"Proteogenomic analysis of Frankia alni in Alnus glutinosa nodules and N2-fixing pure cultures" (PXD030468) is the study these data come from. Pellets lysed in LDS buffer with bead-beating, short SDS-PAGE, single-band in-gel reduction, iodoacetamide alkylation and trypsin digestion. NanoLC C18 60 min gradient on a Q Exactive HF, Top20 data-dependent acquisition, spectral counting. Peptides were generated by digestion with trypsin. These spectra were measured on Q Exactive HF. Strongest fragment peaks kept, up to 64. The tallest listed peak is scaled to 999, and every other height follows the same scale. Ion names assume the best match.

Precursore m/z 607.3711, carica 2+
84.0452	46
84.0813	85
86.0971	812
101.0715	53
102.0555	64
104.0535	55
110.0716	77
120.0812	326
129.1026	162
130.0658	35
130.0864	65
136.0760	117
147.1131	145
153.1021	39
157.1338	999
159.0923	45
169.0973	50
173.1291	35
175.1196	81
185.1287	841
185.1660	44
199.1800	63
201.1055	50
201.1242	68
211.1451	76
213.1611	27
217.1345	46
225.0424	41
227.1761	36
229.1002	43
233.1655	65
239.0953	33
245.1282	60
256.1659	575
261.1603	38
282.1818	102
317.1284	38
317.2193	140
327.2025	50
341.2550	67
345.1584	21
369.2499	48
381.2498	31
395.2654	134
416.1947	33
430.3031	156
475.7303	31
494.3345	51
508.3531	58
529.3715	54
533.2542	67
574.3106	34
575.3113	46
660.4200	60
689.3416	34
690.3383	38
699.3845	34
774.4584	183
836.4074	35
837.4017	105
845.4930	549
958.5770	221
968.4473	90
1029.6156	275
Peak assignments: 147.1131 -> y1 +K; 317.2193 -> y3 +GL; 430.3031 -> y4 +L; 529.3715 -> y5 +V; 774.4584 -> y7 +NM; 845.4930 -> y8 +A; 958.5770 -> y9 +I; 1029.6156 -> y10 +A; 185.1287 -> b2 +AL; 256.1659 -> b3 +A; 369.2499 -> b4 +I; 129.1026 -> y1-H2O; 130.0864 -> y1-NH3; 157.1338 -> a2; 341.2550 -> a4; 185.1660 -> int. VL-CO; 213.1611 -> int. VL; 317.1284 -> int. ANM; 345.1584 -> int. NMV; 416.1947 -> int. ANMV; 84.0813 -> imm. K-NH3; 86.0971 -> imm. L/I; 104.0535 -> imm. M
Candidate peptides:
1) ALAIANMVLGLK (prob. 99%)
Mods: none; Calculated mass: 1212.7264 Da; Explained intensity: 68%; Cleavages seen: 8 of 11; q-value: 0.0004